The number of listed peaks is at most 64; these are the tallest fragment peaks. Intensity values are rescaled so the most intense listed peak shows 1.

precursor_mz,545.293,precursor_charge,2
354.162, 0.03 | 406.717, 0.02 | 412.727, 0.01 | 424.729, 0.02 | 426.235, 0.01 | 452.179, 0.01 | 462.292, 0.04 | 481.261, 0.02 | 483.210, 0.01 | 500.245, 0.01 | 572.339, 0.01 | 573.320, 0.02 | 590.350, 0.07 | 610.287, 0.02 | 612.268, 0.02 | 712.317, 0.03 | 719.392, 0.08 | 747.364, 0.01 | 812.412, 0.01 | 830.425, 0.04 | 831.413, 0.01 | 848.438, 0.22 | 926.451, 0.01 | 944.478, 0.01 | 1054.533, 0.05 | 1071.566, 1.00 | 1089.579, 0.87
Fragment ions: 462.29 (y3 +TK[hydroxyisobutyryl]K), 590.35 (y4 +Q), 719.39 (y5 +E), 848.44 (y6 +E), 424.73 (y6(2+)), 481.26 (y7(2+) +I), 572.34 (y4-H2O), 573.32 (y4-NH3), 830.43 (y6-H2O), 831.41 (y6-NH3), 944.48 (y7-NH3), 354.16 (b3-NH3), 483.21 (b4-NH3), 610.29 (b5-H2O), 712.32 (b6-NH3), 926.45 (b7-NH3), 1089.58 (parent)
Likeliest peptide: QIEEQTK[hydroxyisobutyryl]K (prob. 90%)
Mods: hydroxyisobutyrylation on K7 | Calculated monoisotopic mass: 1088.5714 Da | Matched intensity: 57% | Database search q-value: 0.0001 | From protein: Moesin (Msn, P26041) | Residues: 353-360 | Stretches of unproven order: T6-K8

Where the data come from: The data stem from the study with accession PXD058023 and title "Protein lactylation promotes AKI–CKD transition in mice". The sample under study is from Mus musculus. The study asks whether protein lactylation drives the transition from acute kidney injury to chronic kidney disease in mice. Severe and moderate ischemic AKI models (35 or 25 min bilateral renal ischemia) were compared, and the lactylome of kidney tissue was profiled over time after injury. Conditions of this sample: material: kidney. The enzyme used for digestion was trypsin. The instrument in this experiment was timsTOF Pro. Note that fragments of known charge are reported as if singly charged.